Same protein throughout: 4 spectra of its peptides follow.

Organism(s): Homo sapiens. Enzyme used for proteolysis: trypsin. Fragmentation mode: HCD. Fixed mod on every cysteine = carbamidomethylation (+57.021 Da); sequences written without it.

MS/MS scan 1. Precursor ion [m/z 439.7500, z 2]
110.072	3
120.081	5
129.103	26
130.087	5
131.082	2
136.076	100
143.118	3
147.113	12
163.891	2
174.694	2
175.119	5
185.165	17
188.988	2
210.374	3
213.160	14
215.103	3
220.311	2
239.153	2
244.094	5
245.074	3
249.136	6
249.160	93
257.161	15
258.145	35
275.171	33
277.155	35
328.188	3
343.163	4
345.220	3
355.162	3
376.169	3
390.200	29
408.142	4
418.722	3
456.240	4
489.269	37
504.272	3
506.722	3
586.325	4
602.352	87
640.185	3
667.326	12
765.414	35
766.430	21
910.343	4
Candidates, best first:
1. LYLVDQK	strong
Peaks accounted for:
110.072	3	unassigned
120.081	5	unassigned
129.103	26	y1-H2O
130.087	5	y1-NH3
131.082	2	unassigned
136.076	100	imm Y
143.118	3	unassigned
147.113	12	y1
163.891	2	unassigned
174.694	2	unassigned
175.119	5	unassigned
185.165	17	int LV-CO
188.988	2	unassigned
210.374	3	unassigned
213.160	14	int LV
215.103	3	int VD
220.311	2	unassigned
239.153	2	unassigned
244.094	5	int DQ
245.074	3	unassigned
249.136	6	unassigned
249.160	93	a2
257.161	15	y2-H2O
258.145	35	y2-NH3
275.171	33	y2
277.155	35	b2
328.188	3	int LVD
343.163	4	int VDQ
345.220	3	unassigned
355.162	3	unassigned
376.169	3	unassigned
390.200	29	y3
408.142	4	unassigned
418.722	3	unassigned
456.240	4	unassigned
489.269	37	y4
504.272	3	unassigned
506.722	3	unassigned
586.325	4	b5-H2O
602.352	87	y5
640.185	3	unassigned
667.326	12	unassigned
765.414	35	y6
766.430	21	unassigned
910.343	4	unassigned

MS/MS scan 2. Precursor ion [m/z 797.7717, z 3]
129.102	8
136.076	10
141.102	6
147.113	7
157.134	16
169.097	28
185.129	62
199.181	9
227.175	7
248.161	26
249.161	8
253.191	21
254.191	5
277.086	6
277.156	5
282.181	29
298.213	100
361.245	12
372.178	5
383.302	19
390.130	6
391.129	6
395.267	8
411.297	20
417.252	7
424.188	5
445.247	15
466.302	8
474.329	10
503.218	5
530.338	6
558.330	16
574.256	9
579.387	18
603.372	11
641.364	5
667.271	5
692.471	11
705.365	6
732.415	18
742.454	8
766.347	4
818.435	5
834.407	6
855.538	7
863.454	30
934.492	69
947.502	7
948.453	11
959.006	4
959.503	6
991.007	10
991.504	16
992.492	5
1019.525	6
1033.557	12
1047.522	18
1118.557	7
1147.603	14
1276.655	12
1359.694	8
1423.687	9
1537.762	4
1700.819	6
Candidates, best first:
1. LALLPAIYLM(ox)ENVAMEELITK	very strong
Peaks accounted for:
129.102	8	y1-H2O
136.076	10	imm Y
141.102	6	int PA-CO
147.113	7	y1
157.134	16	a2
169.097	28	int PA
185.129	62	b2
199.181	9	int LL-CO
227.175	7	int LL
248.161	26	y2
249.161	8	int IY-CO
253.191	21	unassigned
254.191	5	unassigned
277.086	6	int M(ox)E
277.156	5	int IY
282.181	29	int LPA
298.213	100	b3
361.245	12	y3
372.178	5	int EEL
383.302	19	a4
390.130	6	int MEE
391.129	6	int M(ox)EN
395.267	8	int ALLP
411.297	20	b4
417.252	7	unassigned
424.188	5	int YLM(ox)
445.247	15	int PAIY
466.302	8	unassigned
474.329	10	y4
503.218	5	int MEEL
530.338	6	unassigned
558.330	16	int PAIYL
574.256	9	unassigned
579.387	18	b6
603.372	11	y5
641.364	5	unassigned
667.271	5	unassigned
692.471	11	b7
705.365	6	int PAIYLM(ox)
732.415	18	y6
742.454	8	unassigned
766.347	4	unassigned
818.435	5	unassigned
834.407	6	unassigned
855.538	7	b8
863.454	30	y7
934.492	69	y8
947.502	7	unassigned
948.453	11	unassigned
959.006	4	y17-CH4SO++
959.503	6	y17-CH4SO++ 13C
991.007	10	y17++
991.504	16	y17++ 13C
992.492	5	unassigned
1019.525	6	unassigned
1033.557	12	y9
1047.522	18	unassigned
1118.557	7	unassigned
1147.603	14	y10
1276.655	12	y11
1359.694	8	unassigned
1423.687	9	y12
1537.762	4	unassigned
1700.819	6	unassigned

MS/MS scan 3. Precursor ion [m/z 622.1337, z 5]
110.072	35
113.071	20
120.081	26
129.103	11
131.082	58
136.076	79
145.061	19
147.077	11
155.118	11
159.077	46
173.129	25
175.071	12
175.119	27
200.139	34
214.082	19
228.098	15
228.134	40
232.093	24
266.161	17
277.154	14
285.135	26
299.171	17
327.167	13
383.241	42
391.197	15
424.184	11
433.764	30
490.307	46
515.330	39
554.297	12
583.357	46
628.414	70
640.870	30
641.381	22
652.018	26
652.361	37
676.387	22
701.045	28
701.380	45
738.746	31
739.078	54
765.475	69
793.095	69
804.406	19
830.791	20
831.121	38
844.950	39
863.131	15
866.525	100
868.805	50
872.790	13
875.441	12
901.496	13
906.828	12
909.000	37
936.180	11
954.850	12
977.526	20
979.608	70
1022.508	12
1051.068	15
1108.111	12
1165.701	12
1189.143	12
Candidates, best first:
1. ASSGSINIYLFHKSSYADSVLTHLNLLR	very strong
Peaks accounted for:
110.072	35	imm H
113.071	20	unassigned
120.081	26	imm F
129.103	11	unassigned
131.082	58	a2
136.076	79	imm Y
145.061	19	int SG
147.077	11	int SS-CO
155.118	11	unassigned
159.077	46	b2
173.129	25	unassigned
175.071	12	int SS
175.119	27	y1
200.139	34	int IN-CO
214.082	19	int SSG-H2O
228.098	15	b3-H2O
228.134	40	int IN
232.093	24	int SSG
266.161	17	int HK
277.154	14	int IY
285.135	26	int FH
299.171	17	unassigned
327.167	13	unassigned
383.241	42	y6++
391.197	15	int NIY
424.184	11	unassigned
433.764	30	y7++
490.307	46	y8++
515.330	39	y4
554.297	12	unassigned
583.357	46	y10++
628.414	70	y5
640.870	30	y11++
641.381	22	unassigned
652.018	26	y17+++
652.361	37	unassigned
676.387	22	y12++
701.045	28	y18+++
701.380	45	y18+++ 13C
738.746	31	y19+++
739.078	54	y19+++ 13C
765.475	69	y6
793.095	69	y20+++
804.406	19	unassigned
830.791	20	y21+++
831.121	38	y21+++ 13C
844.950	39	y15++
863.131	15	unassigned
866.525	100	y7
868.805	50	y22+++
872.790	13	unassigned
875.441	12	unassigned
901.496	13	unassigned
906.828	12	unassigned
909.000	37	y16++
936.180	11	unassigned
954.850	12	unassigned
977.526	20	y17++
979.608	70	y8
1022.508	12	unassigned
1051.068	15	y18++
1108.111	12	unassigned
1165.701	12	y10
1189.143	12	y20++

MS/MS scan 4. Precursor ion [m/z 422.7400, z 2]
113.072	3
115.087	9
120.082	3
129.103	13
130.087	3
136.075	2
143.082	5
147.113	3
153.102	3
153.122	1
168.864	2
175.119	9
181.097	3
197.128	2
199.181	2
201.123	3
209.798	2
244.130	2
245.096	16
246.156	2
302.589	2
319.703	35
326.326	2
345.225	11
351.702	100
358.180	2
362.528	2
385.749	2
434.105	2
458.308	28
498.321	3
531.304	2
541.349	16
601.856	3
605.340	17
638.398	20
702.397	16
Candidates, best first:
1. AAPM(ox)LVAR	very strong
Peaks accounted for:
113.072	3	unassigned
115.087	9	a2
120.082	3	unassigned
129.103	13	unassigned
130.087	3	unassigned
136.075	2	unassigned
143.082	5	b2
147.113	3	unassigned
153.102	3	unassigned
153.122	1	unassigned
168.864	2	unassigned
175.119	9	y1
181.097	3	unassigned
197.128	2	unassigned
199.181	2	unassigned
201.123	3	unassigned
209.798	2	unassigned
244.130	2	unassigned
245.096	16	int PM(ox)
246.156	2	y2
302.589	2	unassigned
319.703	35	y6-CH4SO++
326.326	2	unassigned
345.225	11	y3
351.702	100	y6++
358.180	2	int PM(ox)L
362.528	2	unassigned
385.749	2	unassigned
434.105	2	unassigned
458.308	28	y4
498.321	3	unassigned
531.304	2	unassigned
541.349	16	y5-CH4SO
601.856	3	unassigned
605.340	17	y5
638.398	20	y6-CH4SO
702.397	16	y6

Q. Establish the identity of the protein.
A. Ectoderm-neural cortex protein 1 (ENC1, O14682).

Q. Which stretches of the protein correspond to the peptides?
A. ASSGSINIYLFHKSSYADSVLTHLNLLR (13-40), LALLPAIYLMENVAMEELITK (238-258), LYLVDQK (310-316), AAPMLVAR (371-378).

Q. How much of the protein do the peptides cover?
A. Out of 589 residues, 64; that is 11%.